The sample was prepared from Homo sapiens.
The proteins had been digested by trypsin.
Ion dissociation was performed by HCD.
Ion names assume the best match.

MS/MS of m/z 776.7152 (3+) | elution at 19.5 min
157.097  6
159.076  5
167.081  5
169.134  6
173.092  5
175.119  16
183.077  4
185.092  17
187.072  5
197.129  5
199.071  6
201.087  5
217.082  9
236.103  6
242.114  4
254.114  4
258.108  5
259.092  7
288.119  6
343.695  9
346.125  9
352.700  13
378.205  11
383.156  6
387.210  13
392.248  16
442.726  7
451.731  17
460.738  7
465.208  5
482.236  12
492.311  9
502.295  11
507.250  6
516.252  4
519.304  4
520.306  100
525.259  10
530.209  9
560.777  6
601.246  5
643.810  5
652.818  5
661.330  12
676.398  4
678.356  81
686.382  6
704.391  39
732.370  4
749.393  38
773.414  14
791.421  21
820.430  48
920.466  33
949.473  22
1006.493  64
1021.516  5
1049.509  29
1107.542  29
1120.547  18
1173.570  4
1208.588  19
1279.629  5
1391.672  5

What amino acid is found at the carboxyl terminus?
Residue: arginine (R).

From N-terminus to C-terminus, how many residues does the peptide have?
It has 20 residues.

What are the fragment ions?
- 175.119: y1
- 482.236: y4
- 678.356: y6
- 749.393: y7
- 820.430: y8
- 949.473: y9
- 1006.493: y10
- 1107.542: y11
- 1208.588: y12
- 1279.629: y13
- 392.248: b1
- 520.306: b2
- 704.391: b4
- 791.421: b5
- 920.466: b6
- 1049.509: b7
- 1120.547: b8
- 465.208: y4-NH3
- 661.330: y6-NH3
- 732.370: y7-NH3
- 502.295: b2-H2O
- 686.382: b4-H2O
- 773.414: b5-H2O
- 492.311: a2
- 676.398: a4
- 1021.516: a7
- 157.097: PS-CO internal
- 159.076: TG internal
- 167.081: PS-H2O internal
- 169.134: PV-CO internal
- 173.092: AT internal
- 183.077: EA-H2O internal
- 185.092: PS internal
- 187.072: GE internal
- 197.129: PV internal
- 199.071: SE-H2O internal
- 201.087: EA internal
- 217.082: SE internal
- 258.108: GEA internal
- 259.092: EE internal
- 288.119: TGE internal
- 346.125: SEE internal
- 530.209: PSSEE internal
- 601.246: PSSEEA internal

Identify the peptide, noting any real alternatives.
(tmtpro)-SQPSSEEATTGEAAPVSGYR (confidence 99%)

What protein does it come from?
PAS domain-containing serine/threonine-protein kinase (PASK, Q96RG2), residues 317 to 336.

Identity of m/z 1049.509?
The peak at m/z 1049.509 is the ion b7, which here means the first 7 residues (SQPSSEE), charge 1+.

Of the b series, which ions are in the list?
b1, b2, b4, b5, b6, b7 and b8.

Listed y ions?
y1, y4, y6, y7, y8, y9, y10, y11, y12 and y13.